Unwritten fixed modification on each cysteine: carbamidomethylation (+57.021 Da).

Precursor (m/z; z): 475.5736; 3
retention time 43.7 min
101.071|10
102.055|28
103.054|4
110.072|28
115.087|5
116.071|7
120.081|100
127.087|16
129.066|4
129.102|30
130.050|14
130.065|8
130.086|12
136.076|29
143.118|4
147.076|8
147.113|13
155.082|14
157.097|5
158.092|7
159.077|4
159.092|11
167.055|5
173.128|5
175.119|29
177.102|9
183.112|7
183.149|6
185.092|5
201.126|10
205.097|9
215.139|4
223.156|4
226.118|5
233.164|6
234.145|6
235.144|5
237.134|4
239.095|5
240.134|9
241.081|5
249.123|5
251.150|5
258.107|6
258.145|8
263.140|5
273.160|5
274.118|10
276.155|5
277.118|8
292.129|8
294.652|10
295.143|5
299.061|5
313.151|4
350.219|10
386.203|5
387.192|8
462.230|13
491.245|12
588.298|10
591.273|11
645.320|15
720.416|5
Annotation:
147.113: y1 +K
276.155: y2 +E
491.245: y4 +SQ
588.298: y5 +P
294.652: y5++
645.320: y6 +G
205.097: b2 +FG
292.129: b3 +S
129.102: y1-H2O
130.086: y1-NH3
258.145: y2-H2O
386.203: y3-H2O
274.118: b3-H2O
177.102: a2
313.151: int PSQ
101.071: imm. Q
102.055: imm. E
120.081: imm. F
Interpretation: FGSLFEVGPSQEK (0.99)
PTMs: none
Chemical formula: C65H97N15O21
Monoisotopic mass: 1423.6983 Da
Intensity explained: 44%
Backbone bonds with an ion: 7 of 12
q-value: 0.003
Measured neutral mass: 1423.699 Da

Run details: The digesting enzyme was trypsin. Acquired with HCD fragmentation.